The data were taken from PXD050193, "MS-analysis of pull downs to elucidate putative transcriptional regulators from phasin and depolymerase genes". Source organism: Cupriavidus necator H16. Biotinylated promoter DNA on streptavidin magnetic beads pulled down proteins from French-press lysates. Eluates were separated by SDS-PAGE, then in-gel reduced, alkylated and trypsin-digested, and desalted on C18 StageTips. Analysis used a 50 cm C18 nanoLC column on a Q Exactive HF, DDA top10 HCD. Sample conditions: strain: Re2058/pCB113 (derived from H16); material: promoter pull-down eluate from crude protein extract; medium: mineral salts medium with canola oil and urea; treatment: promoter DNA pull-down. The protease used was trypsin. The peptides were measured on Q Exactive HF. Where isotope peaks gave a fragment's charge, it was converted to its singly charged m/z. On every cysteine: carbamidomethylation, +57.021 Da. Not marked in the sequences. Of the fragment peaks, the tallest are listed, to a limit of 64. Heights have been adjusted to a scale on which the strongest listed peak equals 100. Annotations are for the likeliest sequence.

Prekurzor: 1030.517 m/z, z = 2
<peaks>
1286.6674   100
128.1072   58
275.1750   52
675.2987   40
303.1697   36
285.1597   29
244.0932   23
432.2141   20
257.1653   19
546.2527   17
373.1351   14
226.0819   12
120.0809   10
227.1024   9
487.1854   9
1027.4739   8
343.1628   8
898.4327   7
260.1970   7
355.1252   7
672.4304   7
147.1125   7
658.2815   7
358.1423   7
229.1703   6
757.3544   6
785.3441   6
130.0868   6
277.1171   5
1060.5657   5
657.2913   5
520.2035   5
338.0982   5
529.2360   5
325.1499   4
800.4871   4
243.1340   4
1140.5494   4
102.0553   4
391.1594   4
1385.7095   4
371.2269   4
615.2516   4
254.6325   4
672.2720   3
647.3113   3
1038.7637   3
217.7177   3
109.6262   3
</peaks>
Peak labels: {"y1 +K": 147.1125, "y2 +I": 260.1970, "y6": 672.4304, "y7 +Q": 800.4871, "y9 +ME": 1060.5657, "y11 +PE": 1286.6674, "b2 +(+42.01)-LF": 303.1697, "b3 +E": 432.2141, "b4 +N": 546.2527, "b5 +E": 675.2987, "y1-NH3": 130.0868, "y3-H2O": 371.2269, "b2-H2O": 285.1597, "b5-H2O": 657.2913, "a1": 128.1072, "a2": 275.1750, "internal EN-H2O": 226.0819, "internal PE": 227.1024, "internal LE": 243.1340, "internal EN": 244.0932, "internal FE": 277.1171, "internal NEV-H2O": 325.1499, "internal NEV": 343.1628, "internal ENE-H2O": 355.1252, "internal PEM": 358.1423, "internal ENE": 373.1351, "internal FEN": 391.1594, "internal PEME": 487.1854, "internal FENE": 520.2035, "Imm-E": 102.0553, "Imm-F": 120.0809}
Sequences that fit:
* (+42.01)-LFENEVPEMEQGLLEIK: 85%
Modifications: acetylation on the N-terminus
Formula: C92H146N20O31S
Theoretical neutral mass: 2059.0184 Da
Intensity explained: 84%
Cleavages seen: 10 of 16
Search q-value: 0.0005
Protein: Transcription termination/antitermination protein NusA (nusA, Q0K9B8)
Position in protein: 210-226
Neutral mass: 2059.019 Da
Order taken from the database: L1-F2, P7-E8, M9-E10, G12-E15